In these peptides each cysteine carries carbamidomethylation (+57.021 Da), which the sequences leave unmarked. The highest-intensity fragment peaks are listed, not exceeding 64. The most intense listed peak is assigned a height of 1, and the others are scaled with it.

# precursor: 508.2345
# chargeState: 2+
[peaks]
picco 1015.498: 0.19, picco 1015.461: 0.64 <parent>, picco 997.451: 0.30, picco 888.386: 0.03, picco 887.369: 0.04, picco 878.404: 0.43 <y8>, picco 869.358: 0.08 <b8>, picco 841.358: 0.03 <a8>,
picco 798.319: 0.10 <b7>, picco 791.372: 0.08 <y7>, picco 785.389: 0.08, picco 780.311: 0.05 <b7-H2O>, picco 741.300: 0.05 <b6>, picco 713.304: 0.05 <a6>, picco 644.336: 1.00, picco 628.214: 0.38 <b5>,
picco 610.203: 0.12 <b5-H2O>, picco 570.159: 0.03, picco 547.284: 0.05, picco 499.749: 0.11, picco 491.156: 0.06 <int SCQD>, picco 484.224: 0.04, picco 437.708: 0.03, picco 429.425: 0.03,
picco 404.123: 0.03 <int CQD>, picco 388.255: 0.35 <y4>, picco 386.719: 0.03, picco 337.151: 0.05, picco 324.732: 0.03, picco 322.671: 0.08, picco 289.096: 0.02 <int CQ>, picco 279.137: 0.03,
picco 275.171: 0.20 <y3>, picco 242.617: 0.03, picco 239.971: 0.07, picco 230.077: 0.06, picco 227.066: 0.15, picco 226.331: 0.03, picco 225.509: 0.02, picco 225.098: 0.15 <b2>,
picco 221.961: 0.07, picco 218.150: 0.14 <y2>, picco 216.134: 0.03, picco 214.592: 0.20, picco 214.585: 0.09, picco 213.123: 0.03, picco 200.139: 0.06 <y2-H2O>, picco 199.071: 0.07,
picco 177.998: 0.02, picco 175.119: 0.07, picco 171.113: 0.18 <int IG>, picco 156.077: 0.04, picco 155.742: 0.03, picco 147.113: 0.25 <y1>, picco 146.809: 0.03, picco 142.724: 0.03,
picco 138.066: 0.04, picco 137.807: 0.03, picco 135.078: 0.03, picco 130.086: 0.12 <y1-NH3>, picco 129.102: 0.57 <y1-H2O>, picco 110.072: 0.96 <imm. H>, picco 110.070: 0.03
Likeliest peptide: HSCQDIGAK
ID confidence: 99%
Modifications: only the fixed ones
Chemical formula: C40H66N14O15S
Calculated mass: 1014.4553 Da
Precursor error: -0.8 ppm
Share of listed intensity explained: 60%
Bond coverage: 6 of 8
Protein: Inosine-5'-monophosphate dehydrogenase 2 (IMPDH2, P12268)
Protein positions: 466-474
Taxon: Homo sapiens
Measured neutral mass: 1014.454 Da
Specificity: one end was not made by the enzyme
Order not fixed by the main ion series: C3-D5

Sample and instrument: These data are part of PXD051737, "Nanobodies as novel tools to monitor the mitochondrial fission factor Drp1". This sample is of Homo sapiens origin. Sample conditions: strain: U2OS; material: cell lysate pull-down (bound fraction); extract: nanotrap immunoprecipitation. Digestion: trypsin. The instrument used was Q Exactive HF. Processing: isotope clusters collapsed and converted to charge 1; other peaks left as measured.